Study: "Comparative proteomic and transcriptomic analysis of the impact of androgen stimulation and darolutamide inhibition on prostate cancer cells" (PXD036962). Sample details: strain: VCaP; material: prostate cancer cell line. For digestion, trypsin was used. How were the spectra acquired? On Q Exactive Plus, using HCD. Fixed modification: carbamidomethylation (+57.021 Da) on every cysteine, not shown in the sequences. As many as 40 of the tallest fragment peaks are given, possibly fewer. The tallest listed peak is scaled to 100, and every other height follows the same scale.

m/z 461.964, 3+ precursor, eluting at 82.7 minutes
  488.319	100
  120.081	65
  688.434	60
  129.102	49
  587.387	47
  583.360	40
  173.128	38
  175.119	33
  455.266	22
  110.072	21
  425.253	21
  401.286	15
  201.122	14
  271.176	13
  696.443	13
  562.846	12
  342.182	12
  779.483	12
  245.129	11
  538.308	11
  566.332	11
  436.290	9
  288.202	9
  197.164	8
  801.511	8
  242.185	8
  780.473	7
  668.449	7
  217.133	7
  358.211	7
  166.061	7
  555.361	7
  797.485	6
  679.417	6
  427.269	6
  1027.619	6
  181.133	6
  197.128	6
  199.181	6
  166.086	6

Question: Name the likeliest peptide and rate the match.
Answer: KLPPFLTVSLLR
How sure: 99%

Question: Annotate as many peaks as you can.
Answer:
- immonium F, 120.081
- internal TV-CO, 173.128
- y1, 175.119
- internal TV, 201.122
- internal PF-CO, 217.133
- b2, 242.185
- internal PF, 245.129
- y2-NH3, 271.176
- y2, 288.202
- internal PPF, 342.182
- internal PFL, 358.211
- y3, 401.286
- b4, 436.290
- internal LPPF, 455.266
- y4, 488.319
- a5, 555.361
- y10-H2O 2+, 562.846
- b5-NH3, 566.332
- b5, 583.360
- y5, 587.387
- a6, 668.449
- b6-NH3, 679.417
- y6, 688.434
- b6, 696.443
- b7-H2O, 779.483
- b7, 797.485
- y7, 801.511
- y9-H2O, 1027.619

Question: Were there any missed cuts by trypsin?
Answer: The chain stayed uncut after K1, which makes 1.

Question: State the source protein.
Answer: Ubiquitin carboxyl-terminal hydrolase 40 (USP40, Q9NVE5), residues 237 to 248.